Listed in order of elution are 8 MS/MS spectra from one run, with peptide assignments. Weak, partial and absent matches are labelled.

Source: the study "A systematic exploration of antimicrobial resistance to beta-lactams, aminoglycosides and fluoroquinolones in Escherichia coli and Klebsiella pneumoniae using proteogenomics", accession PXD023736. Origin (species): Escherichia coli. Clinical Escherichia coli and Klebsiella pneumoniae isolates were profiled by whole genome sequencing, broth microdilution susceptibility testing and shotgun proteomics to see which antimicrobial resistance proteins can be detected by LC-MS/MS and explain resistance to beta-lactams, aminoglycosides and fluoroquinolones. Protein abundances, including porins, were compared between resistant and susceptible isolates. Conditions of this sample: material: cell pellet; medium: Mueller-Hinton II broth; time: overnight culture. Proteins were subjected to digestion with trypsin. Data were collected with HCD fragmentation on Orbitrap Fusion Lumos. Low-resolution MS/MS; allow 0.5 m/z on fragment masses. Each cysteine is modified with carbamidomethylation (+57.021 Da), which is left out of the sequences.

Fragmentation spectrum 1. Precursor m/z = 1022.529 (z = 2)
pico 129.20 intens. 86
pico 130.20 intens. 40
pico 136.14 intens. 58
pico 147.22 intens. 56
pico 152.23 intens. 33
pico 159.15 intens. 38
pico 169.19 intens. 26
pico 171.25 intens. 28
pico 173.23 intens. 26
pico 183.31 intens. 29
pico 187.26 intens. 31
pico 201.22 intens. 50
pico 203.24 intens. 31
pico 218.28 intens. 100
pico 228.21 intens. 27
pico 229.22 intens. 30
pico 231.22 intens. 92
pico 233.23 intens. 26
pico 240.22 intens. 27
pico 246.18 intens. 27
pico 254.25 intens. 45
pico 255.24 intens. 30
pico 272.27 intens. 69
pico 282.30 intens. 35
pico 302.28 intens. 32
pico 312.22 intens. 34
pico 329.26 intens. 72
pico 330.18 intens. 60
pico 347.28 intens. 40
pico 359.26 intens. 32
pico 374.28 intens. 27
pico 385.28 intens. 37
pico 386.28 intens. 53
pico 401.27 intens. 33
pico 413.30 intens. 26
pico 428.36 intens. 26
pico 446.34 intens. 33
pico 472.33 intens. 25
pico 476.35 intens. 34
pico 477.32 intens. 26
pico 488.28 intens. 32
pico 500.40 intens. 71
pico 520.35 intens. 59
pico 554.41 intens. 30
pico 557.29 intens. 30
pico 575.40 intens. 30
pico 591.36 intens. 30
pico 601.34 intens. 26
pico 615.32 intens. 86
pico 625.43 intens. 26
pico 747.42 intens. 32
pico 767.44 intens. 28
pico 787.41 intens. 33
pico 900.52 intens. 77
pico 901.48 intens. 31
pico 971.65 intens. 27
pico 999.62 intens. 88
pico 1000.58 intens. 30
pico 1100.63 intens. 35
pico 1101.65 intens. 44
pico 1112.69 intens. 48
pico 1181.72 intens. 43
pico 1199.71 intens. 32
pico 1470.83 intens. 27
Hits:
1. AVTMIAENLPLAVEDGSNAK with an M+1 precursor (prob. 90%)
Cleavages seen: 7 of 19; Protein match: Probable alcohol dehydrogenase (yiaY, P37686)
Matched peaks:
y_2	218.28
y_1-H2O	129.20
b_3	272.27
y_1	147.22
b_3-H2O	254.25
b_4-H2O	385.28
y_11	1100.63
y_5	476.35
y_6	591.36
b_2	171.25

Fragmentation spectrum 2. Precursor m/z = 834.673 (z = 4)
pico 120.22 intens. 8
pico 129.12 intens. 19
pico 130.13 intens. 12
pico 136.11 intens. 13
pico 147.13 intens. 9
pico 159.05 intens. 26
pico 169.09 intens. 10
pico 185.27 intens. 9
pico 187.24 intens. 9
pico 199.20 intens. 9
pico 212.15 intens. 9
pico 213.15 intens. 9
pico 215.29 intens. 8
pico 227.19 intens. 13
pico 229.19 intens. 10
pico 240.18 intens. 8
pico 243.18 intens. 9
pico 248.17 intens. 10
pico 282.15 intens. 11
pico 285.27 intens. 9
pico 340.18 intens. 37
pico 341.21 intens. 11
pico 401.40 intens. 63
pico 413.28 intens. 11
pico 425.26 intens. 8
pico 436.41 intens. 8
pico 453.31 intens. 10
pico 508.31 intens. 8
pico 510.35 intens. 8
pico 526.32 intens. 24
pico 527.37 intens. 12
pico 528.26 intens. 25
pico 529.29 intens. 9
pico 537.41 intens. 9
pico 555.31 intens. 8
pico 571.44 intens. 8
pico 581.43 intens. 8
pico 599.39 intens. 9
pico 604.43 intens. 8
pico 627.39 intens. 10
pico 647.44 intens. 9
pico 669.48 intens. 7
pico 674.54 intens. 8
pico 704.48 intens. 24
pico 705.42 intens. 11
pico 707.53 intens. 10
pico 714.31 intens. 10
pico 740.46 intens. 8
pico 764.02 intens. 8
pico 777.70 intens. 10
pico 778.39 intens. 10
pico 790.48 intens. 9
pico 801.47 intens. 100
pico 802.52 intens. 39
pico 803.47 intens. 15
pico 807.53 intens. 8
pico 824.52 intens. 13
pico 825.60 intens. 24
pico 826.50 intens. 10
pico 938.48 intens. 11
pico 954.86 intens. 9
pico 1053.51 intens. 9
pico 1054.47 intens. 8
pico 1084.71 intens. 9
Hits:
1. APLANNGSVLEQSTPNKWPEWDVPGGQLTTK with an M+1 precursor (prob. 50%)
2. APLANN[Deamidated]GSVLEQSTPNKWPEWDVPGGQLTTK (prob. 25%)
3. APLANNGSVLEQSTPN[Deamidated]KWPEWDVPGGQLTTK (prob. 5%)
4. APLAN[Deamidated]NGSVLEQSTPNKWPEWDVPGGQLTTK (prob. 5%)
Protein match: Glucose-1-phosphatase (agp, P19926)
Matched peaks under the best match:
y_8	801.47
y_8²⁺	401.40
y_8 13C	802.52
immonium W	159.05
y_7	704.48
y_1-H2O	129.12
b_9	824.52
y_7 13C	705.42
b_3	282.15
b_2	169.09
y_2	248.17
y_6	647.44
b_18²⁺	954.86
y_1	147.13
b_6	581.43
b_9-NH3 or y_14²⁺	807.53
b_15²⁺	740.46
y_10²⁺	508.31

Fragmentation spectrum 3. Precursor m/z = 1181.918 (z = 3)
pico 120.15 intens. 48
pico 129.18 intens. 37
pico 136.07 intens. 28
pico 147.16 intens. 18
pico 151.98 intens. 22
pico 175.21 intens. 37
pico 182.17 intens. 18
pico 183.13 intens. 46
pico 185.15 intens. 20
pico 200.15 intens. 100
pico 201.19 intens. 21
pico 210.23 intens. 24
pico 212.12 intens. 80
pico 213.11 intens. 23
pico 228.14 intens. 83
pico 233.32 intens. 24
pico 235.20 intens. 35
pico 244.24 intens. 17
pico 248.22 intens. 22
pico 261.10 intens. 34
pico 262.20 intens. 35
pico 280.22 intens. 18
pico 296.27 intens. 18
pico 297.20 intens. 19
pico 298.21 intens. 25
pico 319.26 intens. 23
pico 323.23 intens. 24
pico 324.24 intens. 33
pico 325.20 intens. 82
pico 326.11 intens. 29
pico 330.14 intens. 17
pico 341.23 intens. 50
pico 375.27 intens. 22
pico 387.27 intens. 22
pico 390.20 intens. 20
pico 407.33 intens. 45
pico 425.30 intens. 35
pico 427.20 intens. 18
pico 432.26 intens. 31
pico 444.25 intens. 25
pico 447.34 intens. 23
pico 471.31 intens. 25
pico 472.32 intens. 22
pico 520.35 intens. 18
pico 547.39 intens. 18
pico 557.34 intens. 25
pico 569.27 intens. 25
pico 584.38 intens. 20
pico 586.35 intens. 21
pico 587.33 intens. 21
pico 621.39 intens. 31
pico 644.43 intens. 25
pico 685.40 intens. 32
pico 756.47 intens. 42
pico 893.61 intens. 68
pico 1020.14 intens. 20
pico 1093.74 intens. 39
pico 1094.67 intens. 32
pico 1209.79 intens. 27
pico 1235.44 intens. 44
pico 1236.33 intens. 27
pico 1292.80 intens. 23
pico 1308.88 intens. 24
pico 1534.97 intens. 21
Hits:
1. QVIFNPNLFPYENMEGKIDRPEEYADIATK with an M+2 precursor (prob. 75%)
2. QVIFNPNLFPYEN[Deamidated]MEGKIDRPEEYADIATK with an M+1 precursor (prob. 5%)
3. QVIFNPN[Deamidated]LFPYENMEGKIDRPEEYADIATK with an M+1 precursor (prob. 5%)
Protein match: UPF0227 protein YcfP (ycfP, P0A8E3)
Matched peaks under the best match:
a_2	200.15
b_2	228.14
b_3	341.23
immonium F	120.15
b_7²⁺	407.33
y_21²⁺	1235.44
y_1-H2O	129.18
b_3-NH3	324.24
y_4	432.26
immonium Y	136.07
y_10²⁺ or y_15³⁺	569.27
b_4-NH3	471.31
b_3-H2O	323.23
y_22²⁺	1308.88
b_2-H2O	210.23
y_3	319.26
y_11	1292.80
y_2	248.22
b_5-H2O	584.38
y_5	547.39
y_9²⁺	520.35
y_1	147.16

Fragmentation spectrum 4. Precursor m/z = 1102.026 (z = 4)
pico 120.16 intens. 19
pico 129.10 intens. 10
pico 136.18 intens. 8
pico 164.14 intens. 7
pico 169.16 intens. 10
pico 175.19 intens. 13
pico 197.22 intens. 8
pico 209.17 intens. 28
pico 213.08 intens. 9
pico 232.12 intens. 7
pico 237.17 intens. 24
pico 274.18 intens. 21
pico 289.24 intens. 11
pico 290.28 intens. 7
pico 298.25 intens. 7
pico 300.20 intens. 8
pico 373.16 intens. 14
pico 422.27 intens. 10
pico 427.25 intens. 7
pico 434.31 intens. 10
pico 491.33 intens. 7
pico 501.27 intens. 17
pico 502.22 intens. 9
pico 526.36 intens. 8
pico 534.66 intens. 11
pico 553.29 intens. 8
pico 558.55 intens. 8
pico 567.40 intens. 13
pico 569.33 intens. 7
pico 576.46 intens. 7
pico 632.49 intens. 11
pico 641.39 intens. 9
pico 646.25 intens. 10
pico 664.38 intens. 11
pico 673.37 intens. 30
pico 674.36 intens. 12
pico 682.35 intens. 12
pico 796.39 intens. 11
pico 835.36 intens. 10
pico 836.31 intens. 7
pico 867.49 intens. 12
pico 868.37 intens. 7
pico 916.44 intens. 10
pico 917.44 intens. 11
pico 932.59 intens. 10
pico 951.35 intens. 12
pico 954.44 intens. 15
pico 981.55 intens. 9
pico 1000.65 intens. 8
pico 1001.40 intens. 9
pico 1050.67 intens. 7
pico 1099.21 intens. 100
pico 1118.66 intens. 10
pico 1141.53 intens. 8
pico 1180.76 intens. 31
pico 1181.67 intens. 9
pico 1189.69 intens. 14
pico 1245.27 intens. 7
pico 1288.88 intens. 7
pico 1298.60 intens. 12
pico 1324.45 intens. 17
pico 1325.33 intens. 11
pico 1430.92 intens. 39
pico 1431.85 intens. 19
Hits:
1. HVANMENANSTEFVPDCKYPVVALITEWRDEN[Deamidated]GNVEVR with an M+1 precursor (prob. 75%)
2. HVANMENANSTEFVPDCKYPVVALITEWRDENGN[Deamidated]VEVR with an M+1 precursor (prob. 10%)
Protein match: CTP synthase (pyrG, P0A7E7)
Matched peaks under the best match:
y_19²⁺	1099.21
y_24²⁺	1430.92
y_20²⁺	1180.76
y_6	673.37
a_2	209.17
b_2	237.17
y_2	274.18
immonium F	120.16
y_24³⁺	954.44
y_1	175.19
b_8	867.49
b_6	682.35
y_6 13C	674.36
b_12	1298.60
y_8	917.44
b_6-H2O	664.38
b_7	796.39
b_22³⁺	835.36
b_4	422.27
b_8²⁺	434.31
b_9	981.55
immonium Y	136.18
b_5	553.29
a_11	1141.53
y_18²⁺	1050.67
b_8 13C	868.37
b_9²⁺	491.33

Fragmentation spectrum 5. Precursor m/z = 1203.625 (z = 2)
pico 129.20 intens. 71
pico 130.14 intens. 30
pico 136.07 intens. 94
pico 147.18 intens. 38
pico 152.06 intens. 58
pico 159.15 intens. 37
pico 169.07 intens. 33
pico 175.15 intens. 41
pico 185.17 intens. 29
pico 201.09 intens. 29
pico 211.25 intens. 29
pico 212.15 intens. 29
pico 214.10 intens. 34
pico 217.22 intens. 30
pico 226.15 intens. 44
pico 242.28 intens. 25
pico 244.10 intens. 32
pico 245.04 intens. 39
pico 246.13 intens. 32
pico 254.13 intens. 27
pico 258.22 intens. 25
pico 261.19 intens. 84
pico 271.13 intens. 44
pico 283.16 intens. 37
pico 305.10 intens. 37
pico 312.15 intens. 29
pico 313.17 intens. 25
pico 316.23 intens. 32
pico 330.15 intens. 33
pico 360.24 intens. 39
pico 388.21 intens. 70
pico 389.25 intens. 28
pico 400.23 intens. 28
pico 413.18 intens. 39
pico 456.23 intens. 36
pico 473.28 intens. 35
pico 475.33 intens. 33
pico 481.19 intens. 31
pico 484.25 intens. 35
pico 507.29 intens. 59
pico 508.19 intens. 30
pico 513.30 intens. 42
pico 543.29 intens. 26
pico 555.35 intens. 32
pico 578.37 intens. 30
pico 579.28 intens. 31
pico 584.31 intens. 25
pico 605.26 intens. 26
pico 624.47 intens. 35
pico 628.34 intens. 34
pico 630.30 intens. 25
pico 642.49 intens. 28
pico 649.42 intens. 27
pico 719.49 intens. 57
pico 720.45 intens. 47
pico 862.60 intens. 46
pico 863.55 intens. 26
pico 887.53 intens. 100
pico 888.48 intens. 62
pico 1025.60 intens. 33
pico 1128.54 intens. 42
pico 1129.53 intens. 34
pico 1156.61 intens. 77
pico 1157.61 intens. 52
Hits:
1. NRPPQGLVYMPFFDAAQLVNK with an M+1 precursor (prob. 90%)
Cleavages seen: 8 of 20; Protein match: Periplasmic nitrate reductase (napA, Q8XE47)
Matched peaks:
immonium Y	136.07
y_2	261.19
b_10	1156.61
b_10 13C	1157.61
b_8	862.60
b_2	271.13
y_3	360.24
y_1	147.18
y_4	473.28
b_9	1025.60
b_2-NH3	254.13
b_8 13C	863.55
y_5-NH3	584.31

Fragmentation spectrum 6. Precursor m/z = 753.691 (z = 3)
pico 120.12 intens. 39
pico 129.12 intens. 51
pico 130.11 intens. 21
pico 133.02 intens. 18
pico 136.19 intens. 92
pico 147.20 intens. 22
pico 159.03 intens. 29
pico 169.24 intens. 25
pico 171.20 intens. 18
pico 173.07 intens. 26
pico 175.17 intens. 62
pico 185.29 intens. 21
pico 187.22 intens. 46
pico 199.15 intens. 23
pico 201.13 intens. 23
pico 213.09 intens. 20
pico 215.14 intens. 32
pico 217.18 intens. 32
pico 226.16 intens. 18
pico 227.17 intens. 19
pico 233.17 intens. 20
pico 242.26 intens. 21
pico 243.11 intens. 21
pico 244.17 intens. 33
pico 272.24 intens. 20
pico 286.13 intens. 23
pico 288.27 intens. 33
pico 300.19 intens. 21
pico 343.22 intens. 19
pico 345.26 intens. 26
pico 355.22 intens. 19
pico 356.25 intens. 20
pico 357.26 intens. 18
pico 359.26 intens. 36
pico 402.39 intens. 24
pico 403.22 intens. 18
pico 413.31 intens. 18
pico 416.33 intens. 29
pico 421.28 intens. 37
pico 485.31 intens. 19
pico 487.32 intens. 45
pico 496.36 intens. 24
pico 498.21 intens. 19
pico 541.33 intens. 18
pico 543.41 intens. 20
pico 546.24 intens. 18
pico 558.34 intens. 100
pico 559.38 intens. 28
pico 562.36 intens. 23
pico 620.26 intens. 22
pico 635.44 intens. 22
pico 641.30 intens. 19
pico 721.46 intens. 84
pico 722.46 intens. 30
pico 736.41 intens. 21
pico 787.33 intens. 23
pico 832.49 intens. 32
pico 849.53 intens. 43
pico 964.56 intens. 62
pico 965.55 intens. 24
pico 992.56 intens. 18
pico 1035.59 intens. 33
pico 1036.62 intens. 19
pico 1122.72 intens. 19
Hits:
1. YN[Deamidated]GILNQMGMTADQYAQALR (prob. 90%)
Cleavages seen: 11 of 19; Protein match: Periplasmic chaperone PpiD (ppiD, P0ADY1)
Matched peaks:
y_5	558.34
immonium Y	136.19
y_6	721.46
y_8	964.56
y_1	175.17
y_4	487.32
y_7	849.53
a_4	421.28
y_3	359.26
y_2	288.27
y_4²⁺	244.17
y_9	1035.59
y_7-NH3	832.49
y_6 13C	722.46
y_5 13C	559.38
y_8 13C	965.55
b_5	562.36
y_9 13C	1036.62
y_5-NH3	541.33
b_9	992.56

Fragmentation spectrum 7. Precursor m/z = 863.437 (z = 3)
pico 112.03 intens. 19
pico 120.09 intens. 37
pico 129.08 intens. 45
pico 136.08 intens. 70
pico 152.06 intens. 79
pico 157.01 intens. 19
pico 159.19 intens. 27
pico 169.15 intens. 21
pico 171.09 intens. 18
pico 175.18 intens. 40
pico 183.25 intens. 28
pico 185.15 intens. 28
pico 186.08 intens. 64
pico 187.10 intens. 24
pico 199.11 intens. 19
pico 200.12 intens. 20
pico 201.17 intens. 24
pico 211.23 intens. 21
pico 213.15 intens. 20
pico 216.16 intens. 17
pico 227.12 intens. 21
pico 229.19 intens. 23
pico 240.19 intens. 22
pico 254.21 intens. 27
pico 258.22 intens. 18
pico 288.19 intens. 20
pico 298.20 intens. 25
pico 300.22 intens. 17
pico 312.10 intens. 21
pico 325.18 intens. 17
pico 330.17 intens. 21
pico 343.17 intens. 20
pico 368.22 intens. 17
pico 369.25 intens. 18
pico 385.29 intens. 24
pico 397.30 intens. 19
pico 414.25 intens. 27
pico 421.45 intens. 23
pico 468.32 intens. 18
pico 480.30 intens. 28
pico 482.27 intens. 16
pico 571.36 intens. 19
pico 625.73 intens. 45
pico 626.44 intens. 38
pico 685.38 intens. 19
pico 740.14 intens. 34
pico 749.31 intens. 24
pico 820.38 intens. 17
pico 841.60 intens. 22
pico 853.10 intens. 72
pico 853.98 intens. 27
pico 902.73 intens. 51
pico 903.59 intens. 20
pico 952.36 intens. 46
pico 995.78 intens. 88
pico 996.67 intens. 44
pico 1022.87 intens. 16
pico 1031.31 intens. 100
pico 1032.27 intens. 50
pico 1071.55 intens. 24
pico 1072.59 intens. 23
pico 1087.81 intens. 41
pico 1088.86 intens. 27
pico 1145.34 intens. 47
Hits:
1. ANLDLASVVPELDMYDRNWPIR with an M+1 precursor (prob. 65%)
2. ANLDLASVVPELDMYDRN[Deamidated]WPIR (prob. 20%)
Protein match: Glucose-1-phosphate adenylyltransferase (glgC, P0A6V3)
Matched peaks under the best match:
y_17²⁺	1031.31
y_16²⁺	995.78
y_13²⁺	853.10
immonium Y	136.08
b_2	186.08
y_14²⁺	902.73
y_19²⁺	1145.34
y_15²⁺ or b_17²⁺	952.36
y_18²⁺	1087.81
y_1	175.18
y_11²⁺	740.14
b_4	414.25
immonium W	159.19
y_3	385.29
y_6²⁺	421.45
y_6	841.60
b_2-NH3	169.15
y_5²⁺ or b_7²⁺	343.17
y_2	288.19
b_4-NH3	397.30
y_4	571.36
y_5 or b_7	685.38
y_3-NH3	368.22

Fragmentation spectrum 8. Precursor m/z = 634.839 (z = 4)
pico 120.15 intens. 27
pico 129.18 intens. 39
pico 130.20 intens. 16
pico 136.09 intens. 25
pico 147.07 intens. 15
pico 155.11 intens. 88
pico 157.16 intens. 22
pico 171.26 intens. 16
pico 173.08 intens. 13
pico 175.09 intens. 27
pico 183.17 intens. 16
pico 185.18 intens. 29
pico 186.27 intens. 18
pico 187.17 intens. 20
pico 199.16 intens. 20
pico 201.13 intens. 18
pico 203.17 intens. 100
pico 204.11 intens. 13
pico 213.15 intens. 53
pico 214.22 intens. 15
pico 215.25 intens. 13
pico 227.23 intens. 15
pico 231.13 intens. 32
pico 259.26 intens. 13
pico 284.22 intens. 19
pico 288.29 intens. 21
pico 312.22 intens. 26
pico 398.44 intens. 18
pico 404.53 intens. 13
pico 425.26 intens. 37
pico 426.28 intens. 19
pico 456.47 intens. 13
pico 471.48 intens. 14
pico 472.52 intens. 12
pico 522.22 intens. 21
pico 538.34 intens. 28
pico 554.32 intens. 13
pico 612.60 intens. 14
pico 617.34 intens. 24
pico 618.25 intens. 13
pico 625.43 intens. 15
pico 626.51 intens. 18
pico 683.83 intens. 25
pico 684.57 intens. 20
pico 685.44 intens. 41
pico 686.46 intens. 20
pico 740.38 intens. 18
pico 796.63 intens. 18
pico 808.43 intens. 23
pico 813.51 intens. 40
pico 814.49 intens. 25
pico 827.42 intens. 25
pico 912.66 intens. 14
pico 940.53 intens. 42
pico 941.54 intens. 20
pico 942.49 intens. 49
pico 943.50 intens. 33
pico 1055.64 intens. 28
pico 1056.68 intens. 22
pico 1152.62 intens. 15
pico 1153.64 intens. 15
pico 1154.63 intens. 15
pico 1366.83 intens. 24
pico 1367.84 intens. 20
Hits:
1. VMAEN[Deamidated]GRLNALPDVLEQFIHLR (prob. 60%)
2. VMAENGRLN[Deamidated]ALPDVLEQFIHLR (prob. 15%)
3. VMAENGR[Deamidated]LNALPDVLEQFIHLR (prob. 10%)
Protein match: ATP synthase subunit delta (atpH, P0ABA5)
Matched peaks under the best match:
a_2	203.17
b_2-H2O or y_3²⁺	213.15
y_7	942.49
y_5	685.44
y_6	813.51
y_3	425.26
y_7 13C	943.50
b_2	231.13
y_8	1055.64
y_4	538.34
immonium F	120.15
y_1	175.09
y_11²⁺	683.83
y_6 13C	814.49
y_11	1366.83
y_1-H2O	157.16
y_2	288.29
y_5 13C	686.46
y_11 13C	1367.84
b_3-H2O	284.22
y_12²⁺	740.38
b_12-H2O²⁺	625.43
y_9	1154.63
b_11-H2O	1152.62
y_11³⁺	456.47